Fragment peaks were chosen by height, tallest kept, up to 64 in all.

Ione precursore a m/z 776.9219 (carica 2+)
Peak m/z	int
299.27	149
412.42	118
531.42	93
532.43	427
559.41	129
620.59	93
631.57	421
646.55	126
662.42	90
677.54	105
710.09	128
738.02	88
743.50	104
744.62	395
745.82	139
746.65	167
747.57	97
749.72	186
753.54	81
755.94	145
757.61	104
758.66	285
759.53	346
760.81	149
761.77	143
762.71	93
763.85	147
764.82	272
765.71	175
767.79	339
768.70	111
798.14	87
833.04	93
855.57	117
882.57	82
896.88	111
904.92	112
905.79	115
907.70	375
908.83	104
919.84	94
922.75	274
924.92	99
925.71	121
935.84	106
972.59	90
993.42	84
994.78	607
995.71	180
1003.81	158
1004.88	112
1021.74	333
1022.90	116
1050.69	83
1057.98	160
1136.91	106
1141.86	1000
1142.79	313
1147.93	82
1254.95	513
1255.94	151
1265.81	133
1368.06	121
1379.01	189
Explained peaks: 532.43 -> y4, 631.57 -> y5, 744.62 -> y6, 907.70 -> y7, 994.78 -> y8, 1141.86 -> y9, 1254.95 -> y10, 1368.06 -> y11, 299.27 -> b3, 412.42 -> b4, 559.41 -> b5, 646.55 -> b6, 922.75 -> b8, 1021.74 -> b9, 1136.91 -> b10, 1265.81 -> b11, 1379.01 -> b12, 1003.81 -> b9-H2O, 767.79 -> precursor-H2O^2, 745.82 -> y6 M+1, 908.83 -> y7 M+1, 995.71 -> y8 M+1, 1004.88 -> b9-H2O M+1, 1022.90 -> b9 M+1, 1142.79 -> y9 M+1, 1255.94 -> y10 M+1
Top hit: NALLFSYLVDEIR
Confidence in the match: 0.99
Formula: C72H113N17O21
Theoretical neutral mass: 1551.8297 Da
Share of listed intensity explained: 59%
Bonds covered: 11 of 12
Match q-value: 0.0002
Measured neutral mass: 1551.829 Da
Order taken from the database: N1-A2

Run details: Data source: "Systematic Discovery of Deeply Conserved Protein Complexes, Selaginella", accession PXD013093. Source organism: Selaginella moellendorffii. The sample: run type: fraction series; material: green tissue; extract: native protein extract, size exclusion chromatography; fraction: SEC fraction 23. The protein sample was treated with trypsin for digestion. The instrument was Orbitrap Fusion Lumos. Expect fragment mass errors of up to 0.5 m/z.